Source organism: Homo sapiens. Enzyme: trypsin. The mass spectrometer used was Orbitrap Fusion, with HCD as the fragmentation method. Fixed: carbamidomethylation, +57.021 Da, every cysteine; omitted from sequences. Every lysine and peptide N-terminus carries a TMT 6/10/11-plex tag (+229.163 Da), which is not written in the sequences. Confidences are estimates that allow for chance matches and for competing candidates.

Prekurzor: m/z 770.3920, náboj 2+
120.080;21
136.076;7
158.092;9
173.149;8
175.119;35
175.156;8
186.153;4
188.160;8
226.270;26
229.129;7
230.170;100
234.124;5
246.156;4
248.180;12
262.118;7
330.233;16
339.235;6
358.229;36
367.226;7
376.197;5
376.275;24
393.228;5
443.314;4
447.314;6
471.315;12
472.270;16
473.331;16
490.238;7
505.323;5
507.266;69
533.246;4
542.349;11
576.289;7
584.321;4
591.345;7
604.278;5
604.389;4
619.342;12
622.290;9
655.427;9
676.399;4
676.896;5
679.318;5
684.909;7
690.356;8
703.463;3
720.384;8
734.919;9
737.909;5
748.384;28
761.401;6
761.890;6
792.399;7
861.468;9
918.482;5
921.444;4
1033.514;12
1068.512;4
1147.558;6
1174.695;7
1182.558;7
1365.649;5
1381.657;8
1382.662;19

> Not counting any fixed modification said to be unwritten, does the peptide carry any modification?
Yes. Modification list: deamidation on N7.

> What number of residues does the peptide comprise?
Length: 11 residues.

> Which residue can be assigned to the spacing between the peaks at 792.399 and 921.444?
The residue matching the gap of 129.045 is glutamate (E), residue mass 129.043.

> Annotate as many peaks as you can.
175.119 y1 +R; 246.156 y2 +A; 393.228 y3 +F; 507.266 y4 +N; 622.290 y5 +N(+0.98); 679.318 y6 +G; 792.399 y7 +I; 921.444 y8 +E; 1068.512 y9 +F; 1182.558 y10 +N; 358.229 b1 +Q; 472.270 b2 +N; 619.342 b3 +F; 748.384 b4 +E; 861.468 b5 +I; 918.482 b6 +G; 1033.514 b7 +N(+0.98); 1147.558 b8 +N; 158.092 y1-17; 229.129 y2-17; 376.197 y3-17; 490.238 y4-17; 330.233 a1; 591.345 a3; 720.384 a4; 234.124 int. NF-28; 262.118 int. NF; 120.080 Imm-F; 230.170 cleaved tag

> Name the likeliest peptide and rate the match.
1. QNFEIGN(+0.98)NFAR (secure)

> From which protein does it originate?
Dedicator of cytokinesis protein 7 (DOCK7, Q96N67), residues 1582 to 1592.